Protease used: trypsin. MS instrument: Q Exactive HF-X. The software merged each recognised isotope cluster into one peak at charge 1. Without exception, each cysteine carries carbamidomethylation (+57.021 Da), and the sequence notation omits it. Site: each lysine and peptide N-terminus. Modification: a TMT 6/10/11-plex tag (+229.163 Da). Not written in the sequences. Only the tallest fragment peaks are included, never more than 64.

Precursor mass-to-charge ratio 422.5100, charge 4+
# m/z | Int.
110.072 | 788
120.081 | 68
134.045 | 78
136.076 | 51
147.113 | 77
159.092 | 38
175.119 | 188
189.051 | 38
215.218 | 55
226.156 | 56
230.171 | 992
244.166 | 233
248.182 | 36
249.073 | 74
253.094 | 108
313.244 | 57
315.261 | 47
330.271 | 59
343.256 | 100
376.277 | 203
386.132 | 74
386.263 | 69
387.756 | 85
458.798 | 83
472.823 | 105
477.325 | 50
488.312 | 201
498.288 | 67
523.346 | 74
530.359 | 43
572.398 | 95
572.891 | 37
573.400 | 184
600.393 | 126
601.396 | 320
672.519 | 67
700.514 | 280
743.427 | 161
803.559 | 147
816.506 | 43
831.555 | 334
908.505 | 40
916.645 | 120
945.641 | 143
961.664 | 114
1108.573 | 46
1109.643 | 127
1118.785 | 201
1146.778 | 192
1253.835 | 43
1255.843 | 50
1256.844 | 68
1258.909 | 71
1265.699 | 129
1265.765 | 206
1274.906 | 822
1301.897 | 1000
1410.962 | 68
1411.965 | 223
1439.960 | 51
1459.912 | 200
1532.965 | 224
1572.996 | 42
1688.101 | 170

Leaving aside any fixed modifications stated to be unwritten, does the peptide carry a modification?
No modifications to list.

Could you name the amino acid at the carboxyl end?
D = aspartate.

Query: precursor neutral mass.
It is 1686.011 Da, since (m/z − 1.00728) × 4 gives that value.

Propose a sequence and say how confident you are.
1. IKMLKHDD	almost certain, 99%

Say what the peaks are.
134.05 → y1
249.07 → y2
386.13 → y3
343.26 → b1
700.51 → b2
831.56 → b3
472.82 → b4^2+
1301.90 → b5
315.26 → a1
672.52 → a2
803.56 → a3
110.07 → imm H
230.17 → cleaved tag

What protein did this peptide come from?
ATPase inhibitor, mitochondrial (ATP5IF1, Q9UII2), residues 99 to 106.

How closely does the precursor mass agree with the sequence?
The calculated m/z equals 422.5100; accordingly, the error equals +0.1 ppm.

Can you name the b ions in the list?
b1, b2, b3, b4 and b5.

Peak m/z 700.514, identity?
The ion observed at m/z 700.514 is b2. It represents the first 2 residues (IK), charge 1+.